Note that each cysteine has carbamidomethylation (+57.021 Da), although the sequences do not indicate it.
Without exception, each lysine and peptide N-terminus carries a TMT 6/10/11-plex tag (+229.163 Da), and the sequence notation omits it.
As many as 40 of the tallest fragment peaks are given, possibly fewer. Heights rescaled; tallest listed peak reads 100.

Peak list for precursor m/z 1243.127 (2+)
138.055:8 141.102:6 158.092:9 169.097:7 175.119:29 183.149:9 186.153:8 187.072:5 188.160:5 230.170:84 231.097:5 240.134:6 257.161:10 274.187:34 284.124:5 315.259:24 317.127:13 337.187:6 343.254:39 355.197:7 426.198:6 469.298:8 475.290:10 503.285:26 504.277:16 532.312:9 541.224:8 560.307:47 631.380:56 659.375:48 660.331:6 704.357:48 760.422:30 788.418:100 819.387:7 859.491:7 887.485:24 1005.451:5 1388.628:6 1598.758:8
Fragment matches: {"175.12": "y(1) +R", "274.19": "y(2) +V", "504.28": "y(4) +TE", "704.36": "y(6) +AE", "819.39": "y(7) +D", "1005.45": "y(9) +GE", "1388.63": "y(14)", "1598.76": "y(16) +PL", "343.25": "b(1) +L", "503.29": "b(2) +C", "560.31": "b(3) +G", "659.38": "b(4) +V", "788.42": "b(5) +E", "887.49": "b(6) +V", "158.09": "y(1)-NH3", "257.16": "y(2)-NH3", "315.26": "a(1)", "475.29": "a(2)", "532.31": "a(3)", "631.38": "a(4)", "760.42": "a(5)", "859.49": "a(6)", "141.10": "int. PA-CO", "169.10": "int. PA", "187.07": "int. GE", "231.10": "int. ET", "240.13": "int. PAA", "317.13": "int. CGV", "355.20": "int. PLGS", "426.20": "int. PAAGE", "541.22": "int. PAAGED", "230.17": "whole tag"}
Match: LCGVEVPLGSPAAGEDAETEVR (confidence 99%)
Modified residues: only the fixed ones
Formula: C102[13C]4H174N27[15N]O38S
Share of listed intensity explained: 93%
Protein: Sphingosine-1-phosphate phosphatase 1 (Sgpp1, F1LPB0)
Precursor neutral mass: 2484.239 Da
Residues the ladder does not order: P7-L8, G9-A13, G14-E15, A17-E18, T19-E20

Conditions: The sample originates from Rattus norvegicus. The digesting enzyme was trypsin. Instrument: Orbitrap Fusion, HCD.